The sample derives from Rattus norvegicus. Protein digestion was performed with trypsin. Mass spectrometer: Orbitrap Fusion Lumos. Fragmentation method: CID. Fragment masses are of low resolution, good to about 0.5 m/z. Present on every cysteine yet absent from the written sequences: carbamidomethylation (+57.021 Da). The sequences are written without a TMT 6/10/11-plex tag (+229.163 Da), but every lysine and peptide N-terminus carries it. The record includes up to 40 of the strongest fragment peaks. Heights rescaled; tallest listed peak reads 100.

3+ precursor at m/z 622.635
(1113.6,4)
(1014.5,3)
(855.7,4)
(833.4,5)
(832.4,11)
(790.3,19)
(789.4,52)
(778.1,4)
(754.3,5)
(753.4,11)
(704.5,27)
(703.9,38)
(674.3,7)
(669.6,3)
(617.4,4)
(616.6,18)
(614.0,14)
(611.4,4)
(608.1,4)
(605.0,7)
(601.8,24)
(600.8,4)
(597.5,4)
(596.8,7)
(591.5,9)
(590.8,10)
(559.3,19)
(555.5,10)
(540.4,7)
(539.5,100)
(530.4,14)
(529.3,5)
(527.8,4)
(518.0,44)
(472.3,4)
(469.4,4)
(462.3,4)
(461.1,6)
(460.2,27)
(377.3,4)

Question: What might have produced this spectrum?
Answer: SGAGGDDPGAVHSPQER (0.99)

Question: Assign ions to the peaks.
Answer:
| m/z | ion |
|---|---|
| 529.3 | y4 |
| 753.4 | y6 |
| 377.3 | y6^2 |
| 539.5 | y10^2 |
| 596.8 | y11^2 |
| 559.3 | b5 |
| 674.3 | b6 |
| 789.4 | b7 |
| 472.3 | b9^2 |
| 1014.5 | b10 |
| 1113.6 | b11 |
| 669.6 | b13^2 |
| 530.4 | y10-H2O^2 |
| 754.3 | y6 13C |
| 790.3 | b7 13C |

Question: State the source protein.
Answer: HEAT repeat-containing protein 6 (Heatr6, A1EC95), residues 1183 to 1199; it is shared, with other genes numbering 1.

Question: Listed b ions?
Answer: b5, b6, b7, b9, b10, b11 and b13.

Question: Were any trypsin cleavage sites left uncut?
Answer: No missed sites.